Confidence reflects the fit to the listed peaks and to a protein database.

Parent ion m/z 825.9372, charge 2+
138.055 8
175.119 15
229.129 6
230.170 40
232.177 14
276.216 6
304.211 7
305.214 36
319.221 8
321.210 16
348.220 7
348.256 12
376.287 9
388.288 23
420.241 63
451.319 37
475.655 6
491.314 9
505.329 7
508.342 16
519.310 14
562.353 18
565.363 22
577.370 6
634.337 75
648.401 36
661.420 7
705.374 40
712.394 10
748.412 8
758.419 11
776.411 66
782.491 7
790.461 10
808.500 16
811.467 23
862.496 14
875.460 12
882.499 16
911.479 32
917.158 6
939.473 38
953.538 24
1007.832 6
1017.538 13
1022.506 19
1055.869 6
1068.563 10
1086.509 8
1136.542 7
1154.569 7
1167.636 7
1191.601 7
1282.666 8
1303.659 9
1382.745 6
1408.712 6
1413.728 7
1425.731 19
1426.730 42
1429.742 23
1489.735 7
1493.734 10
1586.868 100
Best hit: [TMTpro]-DVDAAYM[Oxidation]NK[TMTpro]
Assignment confidence: 0.99
Other candidates: none close
Molecular formula: C59[13C]14H117N13[15N]4O23S
Monoisotopic mass: 1649.8580 Da
Cleavages seen: 8 of 8
Observed mass: 1649.860 Da
Order taken from the database: none
Ions assigned: 305.214 (cleaved tag), 420.241 (b1), 451.319 (y1), 491.314 (a2), 519.310 (b2), 565.363 (y2), 634.337 (b3), 648.401 (y3-CH4SO), 705.374 (b4), 712.394 (y3), 748.412 (a5), 776.411 (b5), 811.467 (y4-CH4SO), 875.460 (y4), 882.499 (y5-CH4SO), 911.479 (a6), 939.473 (b6), 953.538 (y6-CH4SO), 1017.538 (y6), 1022.506 (b7-CH4SO), 1068.563 (y7-CH4SO), 1086.509 (b7), 1167.636 (y8-CH4SO)

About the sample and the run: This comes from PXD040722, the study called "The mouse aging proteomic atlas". The sample analysed here came from Mus musculus. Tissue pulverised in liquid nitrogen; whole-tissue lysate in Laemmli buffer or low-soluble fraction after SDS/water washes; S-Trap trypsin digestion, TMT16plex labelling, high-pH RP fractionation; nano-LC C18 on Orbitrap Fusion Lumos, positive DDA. Conditions of this sample: strain: C57BL/6J; genotype: wild type; mixed in run: ages 6, 15, 24 and 30 months. Digestion was done with trypsin. The mass spectrometer used for acquisition was Orbitrap Fusion Lumos.